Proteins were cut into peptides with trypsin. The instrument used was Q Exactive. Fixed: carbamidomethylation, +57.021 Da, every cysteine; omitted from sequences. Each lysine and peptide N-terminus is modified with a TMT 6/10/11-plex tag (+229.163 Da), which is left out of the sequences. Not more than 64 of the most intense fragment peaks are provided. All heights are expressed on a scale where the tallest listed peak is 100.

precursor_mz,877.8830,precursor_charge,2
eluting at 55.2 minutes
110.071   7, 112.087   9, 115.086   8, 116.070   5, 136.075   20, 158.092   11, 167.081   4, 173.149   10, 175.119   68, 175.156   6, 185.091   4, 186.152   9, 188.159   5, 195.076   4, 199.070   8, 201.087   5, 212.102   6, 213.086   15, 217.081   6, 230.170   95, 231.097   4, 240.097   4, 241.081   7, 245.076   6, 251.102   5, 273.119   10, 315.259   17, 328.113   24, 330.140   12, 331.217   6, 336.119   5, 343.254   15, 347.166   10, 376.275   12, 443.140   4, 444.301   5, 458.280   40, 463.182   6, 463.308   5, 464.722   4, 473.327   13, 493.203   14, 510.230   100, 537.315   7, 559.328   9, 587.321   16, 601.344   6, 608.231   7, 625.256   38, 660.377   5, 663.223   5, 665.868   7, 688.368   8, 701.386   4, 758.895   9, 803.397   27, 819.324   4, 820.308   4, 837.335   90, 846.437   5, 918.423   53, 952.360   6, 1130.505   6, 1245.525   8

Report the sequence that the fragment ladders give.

For the precursor at m/z 877.8830 in charge state 2+, the neutral mass is 1753.751 Da.

The y series goes from the C-terminus, and its starting value is water plus a proton (19.018):
y1 175.119: +156.101 = R
y3 347.166: +172.047 = a gap that fits D + G (order open)
y4 510.230: +163.064 = Y
y5 625.256: +115.026 = D
y7 837.335: +212.079 = a gap that fits D + P (order open)
y8 952.360: +115.025 = D
Delta mass, final y ion to intact peptide (MH+): 802.40 = an unread stretch

b series | from N-terminus | start H+ (1.007):
b1 343.254: +342.247 = L/I with the terminal +229.16
b2 458.280: +115.026 = D
b3 587.321: +129.041 = E
b4 688.368: +101.047 = T
b5 803.397: +115.029 = D
b6 918.423: +115.026 = D
b8 1130.505: +212.082 = a gap that fits D + P (order open)
b9 1245.525: +115.020 = D

That gives LDETDD{212.082}DY{172.047}R; these steps do not settle the rest. L stands for leucine or isoleucine, which have the same mass.

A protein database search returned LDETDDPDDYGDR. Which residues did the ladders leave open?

PD accounts for the 212.082 gap (calc. 212.080).
GD accounts for the 172.047 gap (calc. 172.048).
Peptide mass: 1753.748 Da (calculated).

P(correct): 99%
Peak labels: 510.230 y4, 230.170 whole tag, 837.335 y7, 175.119 y1, 918.423 b6, 458.280 b2, 625.256 y5, 803.397 b5, 328.113 internal-DDP, 136.075 Y immonium, 315.259 a1, 587.321 b3, 213.086 internal-DP, 343.254 b1, 493.203 y4-NH3, 330.140 y3-NH3, 158.092 y1-NH3, 273.119 y2-NH3, 347.166 y3, 112.087 R-NH3 immonium, 559.328 a3, 199.070 internal-TD-H2O, 1245.525 b9, 688.368 b4, 608.231 y5-NH3, 952.360 y8, 1130.505 b8, 245.076 internal-DE, 217.081 internal-TD, 663.223 internal-PDDYGD, 660.377 a4, 336.119 internal-DYG, 820.308 y7-NH3, 231.097 internal-ET, 185.091 internal-DP-CO, 819.324 y7-H2O, 443.140 internal-DDPD